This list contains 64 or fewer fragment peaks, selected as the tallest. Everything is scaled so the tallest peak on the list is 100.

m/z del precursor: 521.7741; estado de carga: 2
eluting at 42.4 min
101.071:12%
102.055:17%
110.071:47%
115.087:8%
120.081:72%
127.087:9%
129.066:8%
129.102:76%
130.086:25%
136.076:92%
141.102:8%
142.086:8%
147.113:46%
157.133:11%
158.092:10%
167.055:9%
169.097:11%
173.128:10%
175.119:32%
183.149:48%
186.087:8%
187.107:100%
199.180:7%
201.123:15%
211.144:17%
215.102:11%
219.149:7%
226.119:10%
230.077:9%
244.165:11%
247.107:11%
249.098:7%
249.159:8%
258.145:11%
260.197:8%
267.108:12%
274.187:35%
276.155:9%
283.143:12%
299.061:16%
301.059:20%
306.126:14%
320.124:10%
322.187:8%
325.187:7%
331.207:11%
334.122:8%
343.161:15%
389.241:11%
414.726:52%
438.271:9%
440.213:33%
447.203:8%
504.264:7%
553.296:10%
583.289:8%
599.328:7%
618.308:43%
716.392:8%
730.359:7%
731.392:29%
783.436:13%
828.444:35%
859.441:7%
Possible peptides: {"DVPINDIEK": 0.99}
Intensity explained: 43% | From protein: Small ribosomal subunit protein uS8A (RpS15Aa, P48149) | Observed mass: 1041.534 Da | Stretches of unproven order: D1-V2
Identified fragments: a2+ (187.107) | y1-H2O+ (129.102) | y7++ (414.726) | y1+ (147.113) | y5+ (618.308) | y7+ (828.444) | int(PIND) (440.213) | y6+ (731.392) | y1-NH3+ (130.086) | imm. E (102.055) | int(IND) (343.161) | y2-H2O+ (258.145) | b2+ (215.102) | y3+ (389.241) | int(PINDI) (553.296) | y2+ (276.155) | int(PIN) (325.187) | y4+ (504.264)

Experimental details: The analysed material came from Drosophila melanogaster. Digest: trypsin. The mass spectrometer used was Q Exactive, with HCD as the fragmentation method.